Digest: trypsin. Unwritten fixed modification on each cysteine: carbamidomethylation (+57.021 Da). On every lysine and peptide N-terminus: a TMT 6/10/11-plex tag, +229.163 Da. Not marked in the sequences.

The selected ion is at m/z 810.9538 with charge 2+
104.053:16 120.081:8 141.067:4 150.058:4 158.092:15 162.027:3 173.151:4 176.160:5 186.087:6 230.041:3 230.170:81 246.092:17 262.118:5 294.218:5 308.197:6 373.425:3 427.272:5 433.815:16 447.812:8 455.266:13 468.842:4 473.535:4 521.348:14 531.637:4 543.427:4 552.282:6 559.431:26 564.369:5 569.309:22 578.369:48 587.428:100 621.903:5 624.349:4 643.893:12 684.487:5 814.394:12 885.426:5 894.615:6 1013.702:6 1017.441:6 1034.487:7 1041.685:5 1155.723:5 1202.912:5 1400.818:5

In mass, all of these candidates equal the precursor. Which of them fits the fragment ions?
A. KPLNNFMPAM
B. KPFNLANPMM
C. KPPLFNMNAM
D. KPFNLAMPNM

Answer: C (KPPLFNMNAM).

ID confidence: 0.99
Fragment matches: 104.053 imm(M), 120.081 imm(F), 150.058 y1, 158.092 internal-NA-CO, 186.087 internal-NA, 230.170 intact tag, 246.092 internal-NM, 262.118 internal-FN, 308.197 internal-PPL, 455.266 internal-PPLF, 521.348 b5++, 559.431 a1, 569.309 internal-PPLFN, 578.369 b6++, 587.428 b1, 643.893 b7++, 684.487 b2, 894.615 b4, 1017.441 y9-NH3, 1034.487 y9, 1041.685 b5, 1155.723 b6, 1400.818 b8